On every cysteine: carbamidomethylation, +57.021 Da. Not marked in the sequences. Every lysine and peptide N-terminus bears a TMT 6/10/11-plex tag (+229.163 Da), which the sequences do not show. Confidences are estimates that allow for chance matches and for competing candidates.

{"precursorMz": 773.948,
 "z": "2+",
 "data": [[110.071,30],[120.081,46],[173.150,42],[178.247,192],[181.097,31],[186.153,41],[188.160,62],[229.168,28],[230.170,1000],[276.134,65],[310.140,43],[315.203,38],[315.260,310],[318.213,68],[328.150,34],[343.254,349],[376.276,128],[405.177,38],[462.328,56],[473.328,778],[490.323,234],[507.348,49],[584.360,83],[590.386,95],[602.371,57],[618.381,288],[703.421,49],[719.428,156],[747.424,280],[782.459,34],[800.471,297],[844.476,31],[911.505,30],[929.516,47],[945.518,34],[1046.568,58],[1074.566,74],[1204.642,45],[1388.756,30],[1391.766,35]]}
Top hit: IFQEPTEPK, 99%
Modified residues: only the fixed ones
Calculated mass: 1545.8808 Da
Explained intensity: 88%
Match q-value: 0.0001
Protein: Ribonucleoside-diphosphate reductase subunit M2 (RRM2, P31350)
Taxon: Homo sapiens
Neutral mass: 1545.881 Da
Residues the ladder does not order: none
Assignments: 120.081: imm(F) | 230.170: tag ion | 276.134: FQ internal | 310.140: EPT-H2O internal | 315.260: a1 | 328.150: EPT internal | 343.254: b1 | 376.276: y1 | 405.177: FQE internal | 462.328: a2 | 473.328: y2 | 490.323: b2 | 584.360: y3-H2O | 590.386: a3 | 602.371: y3 | 618.381: b3 | 703.421: y4 | 719.428: a4 | 747.424: b4 | 782.459: y5-H2O | 800.471: y5 | 844.476: b5 | 911.505: y6-H2O | 929.516: y6 | 945.518: b6 | 1046.568: a7 | 1074.566: b7 | 1204.642: y8

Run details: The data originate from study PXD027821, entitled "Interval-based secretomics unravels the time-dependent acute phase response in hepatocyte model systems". Sample from Homo sapiens. Recorded for this sample: material: secretome (cell culture supernatant). Enzyme used for proteolysis: trypsin. These spectra were measured on Q Exactive.